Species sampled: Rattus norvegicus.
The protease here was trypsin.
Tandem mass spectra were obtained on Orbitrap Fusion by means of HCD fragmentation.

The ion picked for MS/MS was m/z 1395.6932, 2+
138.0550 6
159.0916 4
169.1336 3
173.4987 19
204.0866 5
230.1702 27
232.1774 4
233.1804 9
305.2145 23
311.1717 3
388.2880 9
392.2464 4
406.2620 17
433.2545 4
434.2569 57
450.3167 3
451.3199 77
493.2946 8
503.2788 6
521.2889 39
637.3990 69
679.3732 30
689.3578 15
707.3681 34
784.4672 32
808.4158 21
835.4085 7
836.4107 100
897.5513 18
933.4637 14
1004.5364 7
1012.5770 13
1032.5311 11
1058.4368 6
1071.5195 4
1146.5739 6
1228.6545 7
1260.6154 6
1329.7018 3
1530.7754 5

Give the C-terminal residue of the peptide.
Lysine (K)

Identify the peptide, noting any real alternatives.
#1 (tmtpro)-ESWEPVNNGSGTSEDLFWK(tmtpro) [0.99]

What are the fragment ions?
immonium W = 159.0916, tag ion = 305.2145, internal PVN = 311.1717, a1 = 406.2620, b1 = 434.2569, y1 = 451.3199, a2 = 493.2946, b2-H2O = 503.2788, b2 = 521.2889, y2 = 637.3990, a3 = 679.3732, b3-H2O = 689.3578, b3 = 707.3681, y3 = 784.4672, a4 = 808.4158, b4 = 836.4107, y4 = 897.5513, b5 = 933.4637, a6 = 1004.5364, y5 = 1012.5770, b6 = 1032.5311, b7 = 1146.5739, y7 = 1228.6545, b8 = 1260.6154, y8 = 1329.7018, y11 = 1530.7754

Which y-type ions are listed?
y1, y2, y3, y4, y5, y7, y8 and y11.